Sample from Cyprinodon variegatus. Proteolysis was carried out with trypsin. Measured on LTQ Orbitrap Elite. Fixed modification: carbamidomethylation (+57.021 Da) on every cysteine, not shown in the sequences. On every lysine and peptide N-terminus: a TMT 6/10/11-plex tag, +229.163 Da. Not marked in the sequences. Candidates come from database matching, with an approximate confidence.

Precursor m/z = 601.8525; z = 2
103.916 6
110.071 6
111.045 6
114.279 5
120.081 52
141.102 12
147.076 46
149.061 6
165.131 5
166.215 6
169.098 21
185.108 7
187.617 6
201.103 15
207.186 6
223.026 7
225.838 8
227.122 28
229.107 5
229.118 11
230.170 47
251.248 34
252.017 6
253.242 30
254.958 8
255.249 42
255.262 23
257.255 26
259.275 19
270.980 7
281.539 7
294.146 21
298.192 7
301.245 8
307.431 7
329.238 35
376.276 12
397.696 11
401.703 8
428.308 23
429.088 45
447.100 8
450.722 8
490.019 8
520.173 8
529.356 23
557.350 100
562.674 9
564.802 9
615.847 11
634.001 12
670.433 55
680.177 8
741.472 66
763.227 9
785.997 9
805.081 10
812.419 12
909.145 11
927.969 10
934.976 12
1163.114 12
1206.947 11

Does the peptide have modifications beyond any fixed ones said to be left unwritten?
No, none to report.

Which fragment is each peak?
Imm-F = 120.081, y1+ = 147.076, cleaved tag = 230.170, y2+ = 294.146, a1+ = 301.245, b1+ = 329.238, b2+ = 428.308, a3+ = 529.356, b3+ = 557.350, b4+ = 670.433, b5+ = 741.472

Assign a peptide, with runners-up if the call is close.
VVEIAPAFQ (prob. 0.99)